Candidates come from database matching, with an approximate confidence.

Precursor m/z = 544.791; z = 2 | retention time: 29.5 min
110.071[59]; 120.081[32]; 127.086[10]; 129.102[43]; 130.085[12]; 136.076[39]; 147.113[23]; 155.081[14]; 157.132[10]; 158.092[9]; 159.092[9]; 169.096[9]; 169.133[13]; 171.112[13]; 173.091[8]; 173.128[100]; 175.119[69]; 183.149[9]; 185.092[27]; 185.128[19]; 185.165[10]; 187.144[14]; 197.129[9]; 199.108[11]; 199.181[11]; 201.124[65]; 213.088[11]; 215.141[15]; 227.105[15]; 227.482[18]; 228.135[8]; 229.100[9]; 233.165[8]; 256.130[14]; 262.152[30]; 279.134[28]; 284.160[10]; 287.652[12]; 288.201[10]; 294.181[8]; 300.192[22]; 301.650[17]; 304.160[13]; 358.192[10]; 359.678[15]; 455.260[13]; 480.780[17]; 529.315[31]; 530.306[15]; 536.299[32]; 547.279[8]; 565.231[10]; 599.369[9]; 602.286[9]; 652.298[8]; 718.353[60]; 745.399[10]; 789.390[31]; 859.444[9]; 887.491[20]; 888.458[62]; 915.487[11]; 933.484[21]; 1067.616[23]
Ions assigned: y1-NH3 = 158.092; a2 = 173.128; y1 = 175.119; b2 = 201.124; y2 = 262.152; b3 = 300.192; y6++ = 359.678; y6 = 718.353; y7 = 789.390; y8 = 888.458
Candidate: TVVAPMLDSR
Confidence in the match: 0.99
Theoretical neutral mass: 1087.5696 Da
Matched intensity: 35%
Backbone bonds with an ion: 5 of 9
From protein: Procollagen galactosyltransferase 1 (COLGALT1, A5PK45)
Residues: 187-196
Organism: Bos taurus
Neutral mass: 1087.567 Da

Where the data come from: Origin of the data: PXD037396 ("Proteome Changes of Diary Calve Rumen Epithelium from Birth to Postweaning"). This one is from Bos taurus. Recorded for this sample: strain: Holstein; material: rumen epithelium. Protease for the digest: trypsin. How were the spectra acquired? On Q Exactive HF, using HCD.